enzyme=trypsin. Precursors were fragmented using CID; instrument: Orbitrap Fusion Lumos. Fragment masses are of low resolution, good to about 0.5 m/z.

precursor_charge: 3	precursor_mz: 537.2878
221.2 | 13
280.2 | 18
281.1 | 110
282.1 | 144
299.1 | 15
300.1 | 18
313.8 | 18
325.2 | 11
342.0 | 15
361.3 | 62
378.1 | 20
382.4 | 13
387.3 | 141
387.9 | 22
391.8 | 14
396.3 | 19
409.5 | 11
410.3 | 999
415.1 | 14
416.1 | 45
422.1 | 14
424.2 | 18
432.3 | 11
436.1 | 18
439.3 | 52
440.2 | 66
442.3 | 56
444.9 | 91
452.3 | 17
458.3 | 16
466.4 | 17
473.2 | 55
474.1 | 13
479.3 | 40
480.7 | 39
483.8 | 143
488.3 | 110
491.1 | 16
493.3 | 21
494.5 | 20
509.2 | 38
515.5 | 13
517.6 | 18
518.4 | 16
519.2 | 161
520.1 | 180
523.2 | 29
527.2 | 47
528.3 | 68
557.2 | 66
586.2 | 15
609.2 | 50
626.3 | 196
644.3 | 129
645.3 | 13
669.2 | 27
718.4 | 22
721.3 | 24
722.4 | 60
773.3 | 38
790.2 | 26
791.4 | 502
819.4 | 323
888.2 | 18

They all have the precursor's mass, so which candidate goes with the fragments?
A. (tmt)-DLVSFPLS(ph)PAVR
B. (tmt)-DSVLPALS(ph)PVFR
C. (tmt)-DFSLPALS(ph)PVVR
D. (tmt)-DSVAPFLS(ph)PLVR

Best fit: A

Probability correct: 99%
Assignments: y7²⁺ (410.3) | b5 (791.4) | y7 (819.4) | b4-H2O (626.3) | y8²⁺ (483.8) | b4 (644.3) | b6²⁺ (444.9) | b3 (557.2) | b2-H2O (440.2) | y7-H3PO4²⁺ (361.3) | y6 (722.4) | y4 (442.3) | y5 (609.2) | y9²⁺ (527.2) | y7-H3PO4 (721.3) | b11²⁺ (718.4) | b4 M+1 (645.3)